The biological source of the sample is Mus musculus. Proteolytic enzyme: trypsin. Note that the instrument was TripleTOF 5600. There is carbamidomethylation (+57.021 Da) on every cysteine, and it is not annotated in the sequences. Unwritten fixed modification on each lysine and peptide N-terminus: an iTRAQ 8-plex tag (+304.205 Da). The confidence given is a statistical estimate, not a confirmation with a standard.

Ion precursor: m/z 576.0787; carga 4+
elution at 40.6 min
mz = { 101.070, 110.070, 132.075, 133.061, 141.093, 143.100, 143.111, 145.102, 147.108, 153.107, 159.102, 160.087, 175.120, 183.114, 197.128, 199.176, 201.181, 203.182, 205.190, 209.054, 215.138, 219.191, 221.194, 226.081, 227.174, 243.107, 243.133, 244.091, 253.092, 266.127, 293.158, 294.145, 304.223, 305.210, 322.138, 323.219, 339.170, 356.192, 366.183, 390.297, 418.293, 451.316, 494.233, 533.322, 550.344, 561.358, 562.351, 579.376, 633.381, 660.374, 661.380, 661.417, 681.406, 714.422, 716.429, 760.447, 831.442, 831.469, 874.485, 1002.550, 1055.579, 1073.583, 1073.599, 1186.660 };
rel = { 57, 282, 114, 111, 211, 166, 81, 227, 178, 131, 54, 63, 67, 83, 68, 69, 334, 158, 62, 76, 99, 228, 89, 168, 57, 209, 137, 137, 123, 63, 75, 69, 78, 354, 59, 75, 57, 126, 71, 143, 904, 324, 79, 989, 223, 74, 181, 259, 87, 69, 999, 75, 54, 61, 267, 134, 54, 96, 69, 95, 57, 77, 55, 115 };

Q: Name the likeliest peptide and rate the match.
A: IDQVNQLLELDHQK
Probability: 99%
Could also be: -

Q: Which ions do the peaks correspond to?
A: 101.070 imm(Q); 110.070 imm(H); 215.138 int(LE-28); 227.174 int(LL); 243.107 int(NQ); 243.133 int(LE); 244.091 int(DQ); 253.092 int(DH); 305.210 tag ion; 356.192 int(NQL); 390.297 a1; 418.293 b1; 451.316 y1; 494.233 int(LDHQ); 533.322 b2; 562.351 y2-17; 579.376 y2; 633.381 a3; 661.380 b3; 716.429 y3; 760.447 b4; 831.469 y4; 874.485 b5; 1002.550 b6; 1055.579 y6-18; 1073.583 y6; 1186.660 y7